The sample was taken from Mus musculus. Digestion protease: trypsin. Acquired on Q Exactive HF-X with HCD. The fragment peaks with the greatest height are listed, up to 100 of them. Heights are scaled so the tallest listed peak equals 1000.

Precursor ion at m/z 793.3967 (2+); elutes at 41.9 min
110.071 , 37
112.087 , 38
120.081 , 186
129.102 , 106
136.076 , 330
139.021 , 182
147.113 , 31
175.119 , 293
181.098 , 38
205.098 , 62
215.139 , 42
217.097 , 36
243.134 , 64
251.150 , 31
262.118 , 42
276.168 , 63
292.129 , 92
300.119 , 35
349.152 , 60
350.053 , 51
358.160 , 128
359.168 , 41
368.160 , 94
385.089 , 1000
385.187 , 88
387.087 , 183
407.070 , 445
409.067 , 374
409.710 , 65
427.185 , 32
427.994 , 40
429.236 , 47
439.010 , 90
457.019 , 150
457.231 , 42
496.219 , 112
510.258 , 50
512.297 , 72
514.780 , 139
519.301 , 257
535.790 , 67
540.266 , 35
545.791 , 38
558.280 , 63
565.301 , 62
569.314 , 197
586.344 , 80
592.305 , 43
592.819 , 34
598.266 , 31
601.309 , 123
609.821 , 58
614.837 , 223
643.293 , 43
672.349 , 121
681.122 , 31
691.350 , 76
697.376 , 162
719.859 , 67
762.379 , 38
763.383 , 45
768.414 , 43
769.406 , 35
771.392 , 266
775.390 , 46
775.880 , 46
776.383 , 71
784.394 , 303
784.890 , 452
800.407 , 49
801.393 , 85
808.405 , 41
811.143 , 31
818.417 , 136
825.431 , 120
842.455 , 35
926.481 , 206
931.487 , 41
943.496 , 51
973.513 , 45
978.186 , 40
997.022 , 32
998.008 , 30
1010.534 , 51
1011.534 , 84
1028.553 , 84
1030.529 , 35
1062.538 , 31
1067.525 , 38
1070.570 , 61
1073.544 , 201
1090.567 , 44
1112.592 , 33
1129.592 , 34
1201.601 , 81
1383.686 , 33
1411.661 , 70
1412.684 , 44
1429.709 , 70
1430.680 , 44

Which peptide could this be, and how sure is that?
FGYQFTQQGPRTR
Assignment confidence: firm, 99%
Alternative assignments: none in contention

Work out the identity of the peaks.
imm R-NH3 (112.087), imm F (120.081), imm Y (136.076), y1+ (175.119), b2+ (205.098), y2+ (276.168), internal GYQ (349.152), b3+ (368.160), b4+ (496.219), y4-NH3+ (512.297), y9++ (545.791), y5-NH3+ (569.314), y5+ (586.344), y10-NH3++ (601.309), y10++ (609.821), b5+ (643.293), y11++ (691.350), y6-NH3+ (697.376), y12++ (719.859), precursor-H2O++ (784.394), precursor-NH3++ (784.890), y7-NH3+ (825.431), y7+ (842.455), y8-NH3+ (926.481), y8+ (943.496), y9-NH3+ (1073.544), y9+ (1090.567), y10-NH3+ (1201.601), a12+ (1383.686), b12+ (1411.661)

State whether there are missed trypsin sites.
It contains 1, located after R11.

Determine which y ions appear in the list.
y1, y2, y5, y7, y8, y9, y10, y11 and y12.